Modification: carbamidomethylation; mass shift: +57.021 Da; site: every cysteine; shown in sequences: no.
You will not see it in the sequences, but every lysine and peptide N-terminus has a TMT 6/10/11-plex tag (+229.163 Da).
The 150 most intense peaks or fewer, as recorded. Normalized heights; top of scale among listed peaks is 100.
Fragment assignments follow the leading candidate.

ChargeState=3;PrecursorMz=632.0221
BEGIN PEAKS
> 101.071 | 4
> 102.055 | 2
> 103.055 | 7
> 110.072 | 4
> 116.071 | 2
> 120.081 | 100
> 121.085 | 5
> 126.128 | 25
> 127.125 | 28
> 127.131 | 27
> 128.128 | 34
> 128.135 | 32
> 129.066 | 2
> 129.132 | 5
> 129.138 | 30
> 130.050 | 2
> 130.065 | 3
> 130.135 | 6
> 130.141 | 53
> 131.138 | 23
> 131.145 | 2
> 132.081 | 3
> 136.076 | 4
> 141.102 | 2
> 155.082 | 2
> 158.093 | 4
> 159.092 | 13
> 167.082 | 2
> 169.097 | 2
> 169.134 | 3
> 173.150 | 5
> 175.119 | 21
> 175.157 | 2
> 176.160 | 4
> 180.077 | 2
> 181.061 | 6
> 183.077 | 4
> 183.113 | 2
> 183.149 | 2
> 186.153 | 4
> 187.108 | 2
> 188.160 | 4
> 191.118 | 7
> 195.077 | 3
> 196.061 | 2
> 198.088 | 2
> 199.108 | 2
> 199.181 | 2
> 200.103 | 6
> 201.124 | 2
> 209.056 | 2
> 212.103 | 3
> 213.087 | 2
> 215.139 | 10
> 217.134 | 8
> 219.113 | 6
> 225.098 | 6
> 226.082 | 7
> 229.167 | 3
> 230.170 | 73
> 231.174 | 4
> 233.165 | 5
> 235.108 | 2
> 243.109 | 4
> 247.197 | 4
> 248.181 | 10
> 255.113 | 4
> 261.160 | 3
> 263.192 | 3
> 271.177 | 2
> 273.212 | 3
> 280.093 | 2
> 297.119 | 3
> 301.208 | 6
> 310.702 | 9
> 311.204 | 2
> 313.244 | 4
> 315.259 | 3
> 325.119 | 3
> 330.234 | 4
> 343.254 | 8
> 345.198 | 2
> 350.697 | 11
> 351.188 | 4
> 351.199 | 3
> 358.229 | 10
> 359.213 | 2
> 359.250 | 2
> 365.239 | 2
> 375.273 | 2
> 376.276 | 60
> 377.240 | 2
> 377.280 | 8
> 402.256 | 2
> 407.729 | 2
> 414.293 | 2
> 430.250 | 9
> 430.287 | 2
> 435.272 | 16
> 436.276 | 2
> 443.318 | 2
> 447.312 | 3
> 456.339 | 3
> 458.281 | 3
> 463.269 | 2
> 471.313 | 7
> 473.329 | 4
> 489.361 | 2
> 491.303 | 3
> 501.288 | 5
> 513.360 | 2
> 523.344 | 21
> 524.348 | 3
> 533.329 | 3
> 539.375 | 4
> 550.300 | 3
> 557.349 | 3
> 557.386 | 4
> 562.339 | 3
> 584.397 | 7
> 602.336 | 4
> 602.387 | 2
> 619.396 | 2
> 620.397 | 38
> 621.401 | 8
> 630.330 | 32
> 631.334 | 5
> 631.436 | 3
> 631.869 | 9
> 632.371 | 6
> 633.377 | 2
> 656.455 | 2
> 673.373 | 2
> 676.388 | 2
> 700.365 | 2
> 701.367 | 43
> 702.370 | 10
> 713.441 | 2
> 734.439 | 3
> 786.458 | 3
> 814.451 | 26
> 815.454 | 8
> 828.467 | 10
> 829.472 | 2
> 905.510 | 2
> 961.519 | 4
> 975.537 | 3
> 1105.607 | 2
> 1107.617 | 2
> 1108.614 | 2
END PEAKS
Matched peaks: 376.276 is y1 +K, 523.344 is y2 +F, 620.397 is y3 +P, 310.702 is y3++, 734.439 is y4 +N, 301.208 is b1 +A, 430.250 is b2 +E, 501.288 is b3 +A, 630.330 is b4 +E, 701.367 is b5 +A, 814.451 is b6 +L, 961.519 is b7 +F, 359.250 is y1-NH3, 602.387 is y3-H2O, 359.213 is y4-NH3++, 273.212 is a1, 402.256 is a2, 602.336 is a4, 673.373 is a5, 786.458 is a6, 191.118 is int. FA-CO, 200.103 is int. AQ, 212.103 is int. NP, 219.113 is int. FA, 233.165 is int. LF-CO, 243.109 is int. QN, 261.160 is int. LF, 101.071 is immonium Q, 102.055 is immonium E, 120.081 is immonium F, 230.170 is cleaved tag, 126.128 is reporter, 127.125 is reporter, 127.131 is reporter, 128.128 is reporter, 128.135 is reporter, 129.132 is reporter, 129.138 is reporter, 130.135 is reporter, 130.141 is reporter, 131.138 is reporter, 131.145 is reporter, 121.085 is immonium F M+1, 231.174 is cleaved tag M+1, 311.204 is y3++ M+1, 377.280 is y1 M+1, 524.348 is y2 M+1, 621.401 is y3 M+1, 631.334 is b4 M+1, 702.370 is b5 M+1, 815.454 is b6 M+1
First choice: AEAEALFAQNPFK (very high, 99%)
Molecular formula: C82[13C]8H138N18[15N]2O24 | Calculated mass: 1893.0402 Da | Error: +2.3 ppm | Cleavages seen: 11 of 12 | Neutral mass: 1893.044 Da | Stretches of unproven order: A8-Q9

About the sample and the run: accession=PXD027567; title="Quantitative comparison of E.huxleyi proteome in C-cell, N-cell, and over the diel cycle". The sample comes from Emiliania huxleyi. The peptides come from proteins digested with trypsin. Acquisition details: instrument Q Exactive HF, fragmentation HCD.